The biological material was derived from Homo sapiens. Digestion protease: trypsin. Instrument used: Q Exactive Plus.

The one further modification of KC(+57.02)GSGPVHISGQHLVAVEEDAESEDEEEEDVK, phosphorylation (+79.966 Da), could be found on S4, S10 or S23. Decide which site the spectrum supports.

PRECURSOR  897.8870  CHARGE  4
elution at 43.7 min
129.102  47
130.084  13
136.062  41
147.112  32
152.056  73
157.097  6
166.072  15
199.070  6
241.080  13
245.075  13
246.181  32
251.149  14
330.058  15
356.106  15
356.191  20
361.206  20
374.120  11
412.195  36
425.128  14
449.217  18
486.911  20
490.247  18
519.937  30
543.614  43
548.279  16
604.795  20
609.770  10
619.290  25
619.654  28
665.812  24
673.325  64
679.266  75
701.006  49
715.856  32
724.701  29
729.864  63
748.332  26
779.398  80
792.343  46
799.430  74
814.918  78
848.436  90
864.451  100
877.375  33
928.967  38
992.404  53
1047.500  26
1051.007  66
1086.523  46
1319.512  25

The site turns out to be S23: KC(+57.02)GSGPVHISGQHLVAVEEDAES(+79.97)EDEEEEDVK. The observation of b15++ at 779.398, b16++ at 814.918 and b17++ at 864.451 is consistent with S23 and inconsistent with S10. Take b15++ at 779.398, b16++ at 814.918 and b17++ at 864.451: this evidence fits S23 and not S4.

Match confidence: high
Peak assignments: 129.102 is y1-H2O, 130.084 is y1-NH3, 147.112 is y1, 245.075 is internal ED, 246.181 is y2, 251.149 is internal HI, 356.106 is internal EED-H2O, 361.206 is y3, 374.120 is internal EED, 412.195 is b8++, 449.217 is b13+++, 486.911 is b14+++, 490.247 is y4, 519.937 is b15+++, 543.614 is b16+++, 604.795 is b12++, 619.290 is y5, 619.654 is b18+++, 673.325 is b13++, 701.006 is b20+++, 729.864 is b14++, 748.332 is y6, 779.398 is b15++, 814.918 is b16++, 864.451 is b17++, 877.375 is y7, 928.967 is b18++, 992.404 is y8, 1051.007 is b20++, 1086.523 is b21++, 1319.512 is y11-H3PO4